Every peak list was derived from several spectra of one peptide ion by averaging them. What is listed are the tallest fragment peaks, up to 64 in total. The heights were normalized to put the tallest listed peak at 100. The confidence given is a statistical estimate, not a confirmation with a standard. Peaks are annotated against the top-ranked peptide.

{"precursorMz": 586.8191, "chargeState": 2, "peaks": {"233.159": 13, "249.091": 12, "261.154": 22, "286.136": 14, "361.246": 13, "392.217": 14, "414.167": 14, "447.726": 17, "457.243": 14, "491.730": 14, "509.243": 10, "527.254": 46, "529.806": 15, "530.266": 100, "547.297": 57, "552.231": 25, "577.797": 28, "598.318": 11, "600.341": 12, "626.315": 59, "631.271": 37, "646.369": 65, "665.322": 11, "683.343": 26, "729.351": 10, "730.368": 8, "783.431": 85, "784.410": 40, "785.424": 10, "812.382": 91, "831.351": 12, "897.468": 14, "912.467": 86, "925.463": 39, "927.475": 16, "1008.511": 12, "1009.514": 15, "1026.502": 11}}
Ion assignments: 233.16 [a2] | 261.15 [b2] | 286.14 [internal-VGE] | 361.25 [y3] | 392.22 [y7²⁺] | 414.17 [internal-FEH] | 447.73 [y8-H2O²⁺] | 509.24 [b4-H2O] | 527.25 [b4] | 530.27 [y9²⁺] | 547.30 [y5] | 577.80 [parent-H2O²⁺] | 598.32 [a5] | 626.32 [b5] | 646.37 [y6] | 665.32 [b6-H2O] | 683.34 [b6] | 783.43 [y7] | 812.38 [b7] | 897.47 [a8] | 912.47 [y8] | 925.46 [b8] | 1008.51 [b9-H2O] | 1026.50 [b9]
Best match: LFEHVGEITK - secure
Modifications: none | Share of listed intensity explained: 78% | Backbone bonds with an ion: 9 of 9 | Residues the ladder does not order: none

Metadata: This sample is of Zea mays origin. Acquired with CID fragmentation.